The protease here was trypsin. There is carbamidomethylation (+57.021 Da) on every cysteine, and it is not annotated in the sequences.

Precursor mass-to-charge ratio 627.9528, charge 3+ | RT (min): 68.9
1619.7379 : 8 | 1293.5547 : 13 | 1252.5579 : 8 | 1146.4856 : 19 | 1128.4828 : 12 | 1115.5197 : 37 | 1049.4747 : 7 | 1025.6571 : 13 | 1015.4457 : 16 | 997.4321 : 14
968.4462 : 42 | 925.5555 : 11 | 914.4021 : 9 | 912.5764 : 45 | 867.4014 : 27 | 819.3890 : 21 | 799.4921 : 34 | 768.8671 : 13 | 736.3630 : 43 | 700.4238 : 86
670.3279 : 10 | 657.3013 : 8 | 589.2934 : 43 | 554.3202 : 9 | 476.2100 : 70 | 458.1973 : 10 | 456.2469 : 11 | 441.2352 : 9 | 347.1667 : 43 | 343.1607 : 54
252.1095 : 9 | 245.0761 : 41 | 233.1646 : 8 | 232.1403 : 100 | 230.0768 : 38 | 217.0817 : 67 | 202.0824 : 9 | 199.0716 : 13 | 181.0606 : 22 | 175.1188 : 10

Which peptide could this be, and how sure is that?
DETGLNHFTMFIEN(deam)GR
ID confidence: 0.99

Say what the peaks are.
y1 = 175.1188; a2 = 217.0817; y2 = 232.1403; b2 = 245.0761; int. NH = 252.1095; y3 = 347.1667; y4-H2O = 458.1973; y4 = 476.2100; y5 = 589.2934; y6 = 736.3630; y13++ = 768.8671; y14++ = 819.3890; y7 = 867.4014; b8 = 914.4021; y8 = 968.4462; b9-H2O = 997.4321; b9 = 1015.4457; y9 = 1115.5197; b10-H2O = 1128.4828; b10 = 1146.4856; b11 = 1293.5547

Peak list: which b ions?
b2, b8, b9, b10 and b11.

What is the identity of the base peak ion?
The m/z 232.1403 peak is y2, meaning the last 2 residues (GR), charge 1+.

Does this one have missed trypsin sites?
Count: 0.